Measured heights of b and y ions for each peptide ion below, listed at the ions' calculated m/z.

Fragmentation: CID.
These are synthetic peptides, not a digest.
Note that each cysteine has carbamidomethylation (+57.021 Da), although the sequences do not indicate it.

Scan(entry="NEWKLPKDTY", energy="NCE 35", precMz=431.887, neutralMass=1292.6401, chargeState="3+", peak_mz=[182.081, 244.093, 283.129, 312.155, 336.179, 368.697, 506.267, 526.251, 556.790, 558.267, 590.306, 623.304, 671.351, 736.388], ab=[9, 9, 2, 16, 6, 3, 2, 100, 18, 4, 10, 28, 2, 2], assignment=["y1", "b2", "y2", "y5^2", "b5^2", "y6^2", "b8^2", "y4", "b9^2", "b4", "y9^2", "y5", "b5", "y6"])

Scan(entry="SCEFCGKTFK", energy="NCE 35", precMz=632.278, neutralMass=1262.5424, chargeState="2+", peak_mz=[248.070, 290.676, 294.181, 370.692, 377.113, 395.229, 435.168, 444.226, 485.691, 508.747, 523.324, 524.181, 559.226, 580.345, 588.762, 684.212, 740.376, 741.233, 869.328, 887.444, 970.376, 1016.487, 1117.444], ab=[29, 2, 18, 4, 41, 43, 4, 5, 13, 18, 33, 20, 11, 62, 48, 16, 63, 21, 21, 100, 19, 98, 25], assignment=["b2", "y5^2", "y2", "y6^2", "b3", "y3", "b7^2", "y7^2", "b8^2", "y8^2", "y4", "b4", "b9^2", "y5", "y9^2", "b5", "y6", "b6", "b7", "y7", "b8", "y8", "b9"])

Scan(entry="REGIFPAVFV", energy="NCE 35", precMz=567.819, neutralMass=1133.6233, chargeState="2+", peak_mz=[265.155, 364.223, 386.211, 435.745, 456.257, 509.279, 532.313, 603.325, 679.381, 771.415, 870.483, 1017.552], ab=[34, 2, 1, 19, 5, 100, 14, 15, 4, 7, 64, 4], assignment=["y2", "y3", "b7^2", "b8^2", "b4", "b9^2", "y5", "b5", "y6", "b7", "b8", "b9"])